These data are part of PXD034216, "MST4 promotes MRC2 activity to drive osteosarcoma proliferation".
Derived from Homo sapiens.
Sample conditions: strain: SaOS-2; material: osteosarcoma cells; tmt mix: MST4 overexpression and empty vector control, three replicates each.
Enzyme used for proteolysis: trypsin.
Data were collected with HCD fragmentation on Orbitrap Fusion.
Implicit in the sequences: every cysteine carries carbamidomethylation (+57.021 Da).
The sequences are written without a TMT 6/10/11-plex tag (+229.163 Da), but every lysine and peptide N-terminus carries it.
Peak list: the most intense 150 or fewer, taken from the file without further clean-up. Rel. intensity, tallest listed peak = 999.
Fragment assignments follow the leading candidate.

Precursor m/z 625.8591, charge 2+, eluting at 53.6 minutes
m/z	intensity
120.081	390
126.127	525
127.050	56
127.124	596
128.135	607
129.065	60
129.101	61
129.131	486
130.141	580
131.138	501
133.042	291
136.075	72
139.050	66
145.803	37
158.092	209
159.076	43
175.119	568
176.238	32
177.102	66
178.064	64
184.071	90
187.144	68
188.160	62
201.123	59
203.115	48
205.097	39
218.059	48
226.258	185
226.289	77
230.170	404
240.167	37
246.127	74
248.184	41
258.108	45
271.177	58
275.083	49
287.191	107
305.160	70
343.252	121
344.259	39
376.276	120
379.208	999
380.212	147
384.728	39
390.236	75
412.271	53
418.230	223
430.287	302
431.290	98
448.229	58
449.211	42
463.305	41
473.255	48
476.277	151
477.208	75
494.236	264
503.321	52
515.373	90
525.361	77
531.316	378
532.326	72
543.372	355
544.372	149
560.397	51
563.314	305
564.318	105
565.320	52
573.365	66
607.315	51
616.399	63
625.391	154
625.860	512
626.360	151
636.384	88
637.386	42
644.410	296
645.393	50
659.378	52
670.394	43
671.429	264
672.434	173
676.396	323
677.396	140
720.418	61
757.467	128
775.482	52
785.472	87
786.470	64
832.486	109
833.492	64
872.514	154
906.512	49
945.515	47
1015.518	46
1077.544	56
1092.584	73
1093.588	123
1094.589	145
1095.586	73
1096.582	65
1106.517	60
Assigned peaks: 175.119 (y1); 379.208 (y3); 494.236 (y4); 607.315 (y5); 720.418 (y6); 287.191 (b1); 418.230 (b2); 531.316 (b3); 644.410 (b4); 872.514 (b6); 158.092 (y1-17); 305.160 (y2-17); 477.208 (y4-17); 390.236 (a2); 503.321 (a3); 625.860 (precursor^2); 177.102 (int(GF-28)); 205.097 (int(GF)); 120.081 (immonium F); 230.170 (intact tag); 126.127 (reporter); 127.124 (reporter); 128.135 (reporter); 129.131 (reporter); 130.141 (reporter); 131.138 (reporter); 380.212 (y3 M+1); 626.360 (precursor^2 M+1)
Interpretation: GMLILN[Deamidated]GFR
Match probability: 99%
Not ruled out: none found
Elemental formula: C54[13C]4H96N13[15N]O14S | Calculated monoisotopic mass: 1249.7056 Da | Error: -1.5 ppm | Species: Homo sapiens | Residues the ladder does not order: G7-F8